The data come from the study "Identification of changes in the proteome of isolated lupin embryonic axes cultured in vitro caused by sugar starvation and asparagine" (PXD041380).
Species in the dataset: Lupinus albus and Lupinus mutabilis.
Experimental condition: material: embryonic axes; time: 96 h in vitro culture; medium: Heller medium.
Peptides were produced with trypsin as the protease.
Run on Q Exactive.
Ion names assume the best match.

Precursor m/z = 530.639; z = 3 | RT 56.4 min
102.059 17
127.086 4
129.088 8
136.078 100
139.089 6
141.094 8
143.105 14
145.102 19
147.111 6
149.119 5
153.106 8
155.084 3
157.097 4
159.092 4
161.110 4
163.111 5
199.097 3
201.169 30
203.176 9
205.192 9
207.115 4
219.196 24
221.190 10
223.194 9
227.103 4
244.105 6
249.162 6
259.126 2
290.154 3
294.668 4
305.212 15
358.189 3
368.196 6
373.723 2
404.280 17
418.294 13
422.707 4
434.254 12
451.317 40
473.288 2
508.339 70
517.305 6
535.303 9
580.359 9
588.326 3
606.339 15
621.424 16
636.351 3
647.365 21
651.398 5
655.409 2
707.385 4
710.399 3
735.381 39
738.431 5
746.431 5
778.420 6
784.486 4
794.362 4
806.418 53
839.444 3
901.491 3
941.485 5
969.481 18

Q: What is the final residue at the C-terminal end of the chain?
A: Lysine, i.e. K.

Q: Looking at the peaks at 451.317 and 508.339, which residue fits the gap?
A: The interval measures 57.022 and matches glycine (G), residue mass 57.021.

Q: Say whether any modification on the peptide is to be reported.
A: Yes, the following: an iTRAQ 8-plex tag on the N-terminus and an iTRAQ 8-plex tag on K9.

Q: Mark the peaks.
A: whole tag = 305.212, b1 = 434.254, y1 = 451.317, y2 = 508.339, b2 = 535.303, b3-H2O = 588.326, b3 = 606.339, y3 = 621.424, a4 = 707.385, b4 = 735.381, a5 = 778.420, y4 = 784.486, b5 = 806.418, a6 = 941.485, b6 = 969.481

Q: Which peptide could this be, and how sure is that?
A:
1. (itraq8)-ETAEAYLGK(itraq8), 99%

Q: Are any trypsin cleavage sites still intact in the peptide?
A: It has none.

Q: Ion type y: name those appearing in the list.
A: y1, y2, y3 and y4.

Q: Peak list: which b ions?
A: b1, b2, b3, b4, b5 and b6.